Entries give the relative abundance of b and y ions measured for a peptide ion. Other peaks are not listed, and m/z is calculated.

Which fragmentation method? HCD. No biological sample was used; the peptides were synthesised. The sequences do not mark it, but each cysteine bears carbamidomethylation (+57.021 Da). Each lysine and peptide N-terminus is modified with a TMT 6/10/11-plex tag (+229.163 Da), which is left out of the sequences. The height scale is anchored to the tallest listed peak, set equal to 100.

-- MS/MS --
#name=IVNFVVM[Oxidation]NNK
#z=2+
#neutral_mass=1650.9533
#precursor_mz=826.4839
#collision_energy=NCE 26
mz | height | Ion
343.254 | 100 | b1
376.276 | 24 | y1
442.323 | 73 | b2
490.319 | 19 | y2
556.366 | 43 | b3
604.362 | 28 | y3
655.360 | 3 | y9++
703.434 | 52 | b4
751.397 | 30 | y4
802.502 | 71 | b5
850.465 | 36 | y5
901.571 | 52 | b6
949.534 | 24 | y6
1048.606 | 10 | b7
1096.602 | 18 | y7
1162.649 | 5 | b8
1210.645 | 36 | y8
1276.692 | 7 | b9
1309.714 | 41 | y9

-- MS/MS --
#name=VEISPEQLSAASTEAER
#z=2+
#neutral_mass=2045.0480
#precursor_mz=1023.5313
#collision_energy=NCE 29
mz | height | Ion
175.119 | 29 | y1
304.162 | 2 | y2
329.239 | 52 | b1
375.199 | 21 | y3
458.281 | 92 | b2
504.241 | 5 | y4
571.365 | 64 | b3
605.289 | 5 | y5
658.397 | 86 | b4
692.321 | 10 | y6
694.836 | 4 | y13++
763.358 | 11 | y7
834.395 | 11 | y8
884.493 | 19 | b6
921.427 | 22 | y9
1012.551 | 19 | b7
1034.511 | 15 | y10
1125.635 | 19 | b8
1162.570 | 22 | y11
1212.667 | 8 | b9
1283.704 | 8 | b10
1291.612 | 5 | y12
1354.742 | 12 | b11
1388.665 | 100 | y13
1441.774 | 5 | b12
1475.697 | 77 | y14
1588.781 | 35 | y15
1671.864 | 7 | b14
1717.824 | 43 | y16
1871.944 | 13 | b16

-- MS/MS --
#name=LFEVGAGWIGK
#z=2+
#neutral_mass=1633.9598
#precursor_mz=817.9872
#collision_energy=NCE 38
mz | height | Ion
343.254 | 94 | b1
376.276 | 100 | y1
433.297 | 86 | y2
490.323 | 39 | b2
546.381 | 41 | y3
619.365 | 98 | b3
718.434 | 31 | b4
732.461 | 18 | y4
775.455 | 27 | b5
789.482 | 50 | y5
846.492 | 22 | b6
860.519 | 17 | y6
903.514 | 26 | b7
917.541 | 62 | y7
1016.609 | 22 | y8
1089.593 | 20 | b8
1145.652 | 20 | y9
1202.677 | 9 | b9
1259.699 | 9 | b10
1292.720 | 24 | y10

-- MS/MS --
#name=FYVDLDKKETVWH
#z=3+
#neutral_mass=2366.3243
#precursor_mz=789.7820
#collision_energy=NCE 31
mz | height | Ion
156.077 | 100 | y1
342.156 | 31 | y2
377.239 | 12 | b1
540.302 | 8 | b2
542.272 | 4 | y4
639.370 | 4 | b3
670.387 | 8 | b7++
693.419 | 50 | y7++
754.397 | 42 | b4
807.474 | 38 | y9++
864.988 | 4 | y10++
913.537 | 8 | b9++
914.522 | 8 | y11++
964.061 | 15 | b10++
982.508 | 23 | b6
996.054 | 12 | y12++
1013.595 | 27 | b11++
1028.573 | 12 | y6
1106.635 | 58 | b12++

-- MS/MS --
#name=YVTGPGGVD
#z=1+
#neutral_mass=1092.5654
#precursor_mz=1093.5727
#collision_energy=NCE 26
mz | height | Ion
393.234 | 30 | b1
444.209 | 11 | y5
492.302 | 70 | b2
501.230 | 11 | y6
593.350 | 80 | b3
602.278 | 19 | y7
650.371 | 66 | b4
701.346 | 14 | y8
747.424 | 4 | b5
804.445 | 18 | b6
861.467 | 37 | b7
960.535 | 100 | b8

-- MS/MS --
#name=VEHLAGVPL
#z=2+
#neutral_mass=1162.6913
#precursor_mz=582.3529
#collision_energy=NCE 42
mz | height | Ion
229.155 | 100 | y2
329.239 | 13 | b1
354.716 | 19 | b4++
390.234 | 12 | b5++
418.745 | 12 | b6++
458.281 | 58 | b2
595.340 | 96 | b3
708.424 | 16 | b4
779.461 | 14 | b5
836.483 | 21 | b6
935.551 | 1 | b7

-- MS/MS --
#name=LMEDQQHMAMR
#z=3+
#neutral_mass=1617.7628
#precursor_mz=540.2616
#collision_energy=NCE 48
mz | height | Ion
175.119 | 65 | y1
306.159 | 13 | y2
323.152 | 7 | y5++
343.254 | 100 | b1
377.197 | 42 | y3
474.295 | 64 | b2
508.237 | 67 | y4
603.337 | 43 | b3
645.296 | 28 | y5
718.364 | 71 | b4
773.355 | 5 | y6
846.423 | 14 | b5
901.413 | 3 | y7
974.481 | 4 | b6